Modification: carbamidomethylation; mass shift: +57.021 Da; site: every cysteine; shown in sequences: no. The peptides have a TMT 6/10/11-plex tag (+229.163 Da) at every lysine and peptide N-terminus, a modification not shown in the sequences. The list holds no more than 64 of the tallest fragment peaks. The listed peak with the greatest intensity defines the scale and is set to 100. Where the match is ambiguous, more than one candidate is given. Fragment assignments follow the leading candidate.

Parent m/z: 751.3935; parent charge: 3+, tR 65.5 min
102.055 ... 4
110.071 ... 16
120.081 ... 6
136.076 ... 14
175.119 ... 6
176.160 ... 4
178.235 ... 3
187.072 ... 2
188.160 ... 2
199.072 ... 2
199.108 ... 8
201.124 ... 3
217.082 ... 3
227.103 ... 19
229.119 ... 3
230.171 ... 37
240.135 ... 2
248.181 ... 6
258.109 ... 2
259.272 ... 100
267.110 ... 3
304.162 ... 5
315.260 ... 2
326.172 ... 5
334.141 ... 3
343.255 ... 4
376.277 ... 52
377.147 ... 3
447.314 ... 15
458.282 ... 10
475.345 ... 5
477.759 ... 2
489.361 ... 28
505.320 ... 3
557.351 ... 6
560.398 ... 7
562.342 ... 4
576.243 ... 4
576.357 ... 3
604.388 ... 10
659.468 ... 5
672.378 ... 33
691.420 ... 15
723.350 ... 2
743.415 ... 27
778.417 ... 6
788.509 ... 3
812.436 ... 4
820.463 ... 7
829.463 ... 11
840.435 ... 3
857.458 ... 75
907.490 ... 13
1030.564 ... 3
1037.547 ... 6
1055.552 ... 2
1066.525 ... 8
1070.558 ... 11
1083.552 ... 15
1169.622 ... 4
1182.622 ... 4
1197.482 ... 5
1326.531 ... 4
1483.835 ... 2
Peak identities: y1+ = 376.277 | y2+ = 489.361 | y3+ = 604.388 | y4+ = 691.420 | y5+ = 820.463 | y6+ = 907.490 | y7+ = 1070.558 | y8+ = 1169.622 | b1+ = 343.255 | b2+ = 458.282 | b3+ = 557.351 | b4+ = 672.378 | b5+ = 743.415 | b6+ = 857.458 | b8+ = 1083.552 | b9+ = 1182.622 | b6-NH3+ = 840.435 | b8-NH3+ = 1066.525 | a1+ = 315.260 | a6+ = 829.463 | a8+ = 1055.552 | int(DA) = 187.072 | int(SE-H2O) = 199.072 | int(PE-CO) = 199.108 | int(EV-CO) = 201.124 | int(SE) = 217.082 | int(PE) = 227.103 | int(EV) = 229.119 | int(PEV) = 326.172 | immonium E = 102.055 | immonium Y = 136.076 | cleaved tag = 230.171
Assignment: IDVDANPEVYSESDIK
Confidence: high
Modifications: only the fixed ones | Formula: C93[13C]8H160N20[15N]2O35 | Calculated monoisotopic mass: 2251.1626 Da | Bonds covered: 14 of 15 | Protein match: Dimodular nonribosomal peptide synthase (dhbF, P45745) | Measured neutral mass: 2251.159 Da | Order not fixed by the main ion series: P7-E8

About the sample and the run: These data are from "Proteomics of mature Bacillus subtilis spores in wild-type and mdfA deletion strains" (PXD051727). Sample organism: Bacillus subtilis PY79. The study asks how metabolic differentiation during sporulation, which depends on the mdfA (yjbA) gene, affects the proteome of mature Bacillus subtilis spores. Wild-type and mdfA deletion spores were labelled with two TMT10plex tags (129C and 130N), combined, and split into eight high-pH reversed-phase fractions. Experimental condition: strain: PY79; material: mature spores; extract: high pH reversed-phase peptide fraction; fraction: 1. Digestion enzyme: trypsin. Source instrument: Orbitrap Fusion.